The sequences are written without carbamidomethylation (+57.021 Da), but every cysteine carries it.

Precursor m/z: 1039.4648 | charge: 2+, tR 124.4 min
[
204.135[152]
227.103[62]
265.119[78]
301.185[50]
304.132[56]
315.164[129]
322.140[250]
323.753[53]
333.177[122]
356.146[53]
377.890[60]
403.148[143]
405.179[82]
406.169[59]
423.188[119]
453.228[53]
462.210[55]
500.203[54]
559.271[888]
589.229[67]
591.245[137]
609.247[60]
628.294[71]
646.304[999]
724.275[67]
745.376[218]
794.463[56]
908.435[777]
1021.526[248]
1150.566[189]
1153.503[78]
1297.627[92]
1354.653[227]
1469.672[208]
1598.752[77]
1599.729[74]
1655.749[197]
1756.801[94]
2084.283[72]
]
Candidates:
1) TGYTGEDGFEIYVSPEEGK [high]
Molecular formula: C92H132N20O35 | Calculated monoisotopic mass: 2076.9164 Da | Explained intensity: 88% | Bond coverage: 13 of 18 | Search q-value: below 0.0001 | Source protein: Aminomethyltransferase (gcvT, O67441) | Protein positions: 178-196 | Organism: Aquifex aeolicus | Measured neutral mass: 2076.915 Da
Ion assignments: 204.14 is y2, 227.10 is PE internal, 265.12 is YT internal, 304.13 is b3-H2O, 315.16 is y3-H2O, 322.14 is b3, 333.18 is y3, 356.15 is PEE internal, 403.15 is TGED internal, 405.18 is b4-H2O, 423.19 is b4, 559.27 is y5, 591.25 is b6-H2O, 609.25 is b6, 628.29 is y6-H2O, 646.30 is y6, 724.28 is b7, 745.38 is y7, 908.44 is y8, 1021.53 is y9, 1150.57 is y10, 1297.63 is y11, 1354.65 is y12, 1469.67 is y13, 1655.75 is y15, 1756.80 is y16

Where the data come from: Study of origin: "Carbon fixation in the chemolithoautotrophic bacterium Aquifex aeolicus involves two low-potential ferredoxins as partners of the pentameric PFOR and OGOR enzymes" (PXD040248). Organism: Aquifex aeolicus. The sample: strain: VF5; material: cells; medium: SME mineral medium with thiosulfate under H2/CO2; time: late exponential phase; extract: total protein extract (5% SDS), S-Trap digestion. The protease used was trypsin. Fragmentation by HCD; spectra measured on Q Exactive.